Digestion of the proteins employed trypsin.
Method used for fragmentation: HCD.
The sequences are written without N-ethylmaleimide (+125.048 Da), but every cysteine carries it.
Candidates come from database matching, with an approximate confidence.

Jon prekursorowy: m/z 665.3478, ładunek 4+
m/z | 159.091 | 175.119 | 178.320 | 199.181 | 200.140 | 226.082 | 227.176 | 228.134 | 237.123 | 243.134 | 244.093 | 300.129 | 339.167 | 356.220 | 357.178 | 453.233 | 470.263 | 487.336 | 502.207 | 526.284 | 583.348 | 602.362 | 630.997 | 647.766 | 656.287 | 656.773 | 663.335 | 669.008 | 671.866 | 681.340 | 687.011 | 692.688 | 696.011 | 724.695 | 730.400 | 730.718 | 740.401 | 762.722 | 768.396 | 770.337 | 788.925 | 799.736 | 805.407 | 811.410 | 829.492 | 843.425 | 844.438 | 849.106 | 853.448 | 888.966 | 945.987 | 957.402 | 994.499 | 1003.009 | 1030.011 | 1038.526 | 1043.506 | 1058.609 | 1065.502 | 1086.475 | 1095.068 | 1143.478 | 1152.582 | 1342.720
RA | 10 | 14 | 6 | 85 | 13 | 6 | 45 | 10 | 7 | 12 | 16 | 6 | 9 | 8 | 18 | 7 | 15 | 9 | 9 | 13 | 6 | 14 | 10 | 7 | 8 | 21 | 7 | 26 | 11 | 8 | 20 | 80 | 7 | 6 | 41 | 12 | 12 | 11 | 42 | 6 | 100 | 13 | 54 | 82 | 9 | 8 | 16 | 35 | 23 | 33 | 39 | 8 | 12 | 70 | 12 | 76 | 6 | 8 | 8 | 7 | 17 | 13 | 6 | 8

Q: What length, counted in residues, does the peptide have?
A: 23 amino acid residues.

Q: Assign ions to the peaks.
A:
- a2, 199.18
- y3-17^2, 200.14
- int EN-18, 226.08
- b2, 227.18
- int NL, 228.13
- int LE, 243.13
- int EN, 244.09
- int ANN, 300.13
- int LEN-18, 339.17
- b3, 356.22
- int LEN, 357.18
- b4-17, 453.23
- b4, 470.26
- y4, 487.34
- y13^3, 526.28
- b5, 583.35
- y5, 602.36
- y16^3, 631.00
- y17^3, 669.01
- y11^2, 671.87
- y18^3, 692.69
- b19^3, 724.70
- y12^2, 740.40
- y20^3, 768.40
- y13^2, 788.93
- y21^3, 811.41
- y7, 829.49
- y14-18^2, 844.44
- y22^3, 849.11
- y14^2, 853.45
- y15^2, 888.97
- y16^2, 945.99
- y17-17^2, 994.50
- y17^2, 1003.01
- y18-17^2, 1030.01
- y18^2, 1038.53
- y9, 1058.61
- y19^2, 1095.07
- y11, 1342.72

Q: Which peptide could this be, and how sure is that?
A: ILENLANNAEPHHFTQVQDAIRK
Confidence: 99%

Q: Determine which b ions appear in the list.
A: b2, b3, b4, b5 and b19.